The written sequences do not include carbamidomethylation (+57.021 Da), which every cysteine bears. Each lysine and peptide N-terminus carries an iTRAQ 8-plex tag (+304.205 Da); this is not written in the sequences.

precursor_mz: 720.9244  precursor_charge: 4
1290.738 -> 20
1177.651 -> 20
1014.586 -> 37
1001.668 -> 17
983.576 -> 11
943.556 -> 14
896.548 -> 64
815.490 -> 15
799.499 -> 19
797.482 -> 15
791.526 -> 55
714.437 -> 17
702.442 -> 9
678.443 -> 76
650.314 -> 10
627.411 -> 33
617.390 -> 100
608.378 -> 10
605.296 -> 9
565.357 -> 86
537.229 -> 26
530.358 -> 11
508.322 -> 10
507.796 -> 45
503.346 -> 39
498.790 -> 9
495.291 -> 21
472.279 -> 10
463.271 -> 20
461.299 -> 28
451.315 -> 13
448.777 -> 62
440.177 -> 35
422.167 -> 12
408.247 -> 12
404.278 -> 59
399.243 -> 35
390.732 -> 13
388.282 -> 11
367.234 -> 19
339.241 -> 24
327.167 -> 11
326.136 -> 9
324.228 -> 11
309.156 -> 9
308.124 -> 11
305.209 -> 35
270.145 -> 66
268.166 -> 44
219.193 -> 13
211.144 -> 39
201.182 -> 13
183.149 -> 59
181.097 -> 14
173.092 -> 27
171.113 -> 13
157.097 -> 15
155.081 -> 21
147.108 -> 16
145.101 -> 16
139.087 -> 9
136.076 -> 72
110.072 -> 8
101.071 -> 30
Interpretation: VVNPTQAYLPLGVQLSPPKPGP - 0.99
PTMs: only the fixed ones
Elemental formula: C120[13C]14H218N32[15N]2O35
Mass error: -1.7 ppm
Matched intensity: 51%
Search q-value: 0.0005
Cleavage: one end was not made by the enzyme
Fragment matches: y2 = 173.092 | y3 = 270.145 | y4 = 702.442 | y5 = 799.499 | y6 = 896.548 | y6²⁺ = 448.777 | y7 = 983.576 | b1 = 404.278 | b2 = 503.346 | b3 = 617.390 | b4 = 714.437 | b5 = 815.490 | b6 = 943.556 | b7 = 1014.586 | b8 = 1177.651 | b9 = 1290.738 | y2-H2O = 155.081 | b5-H2O = 797.482 | PLG internal = 268.166 | PTQ-H2O internal = 309.156 | LPL internal = 324.228 | PTQ internal = 327.167 | PLGV internal = 367.234 | PLGVQ internal = 495.291 | PLGVQL internal = 608.378 | PPK internal = 627.411 | Q immonium = 101.071 | Y immonium = 136.076

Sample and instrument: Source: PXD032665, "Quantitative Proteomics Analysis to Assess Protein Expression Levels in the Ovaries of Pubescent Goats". Sample: Capra hircus. The sample: strain: Anhui white goat; material: ovary; itraq mix: prepubertal and pubertal ovaries. Peptides were produced with trypsin as the protease. Run on Q Exactive HF.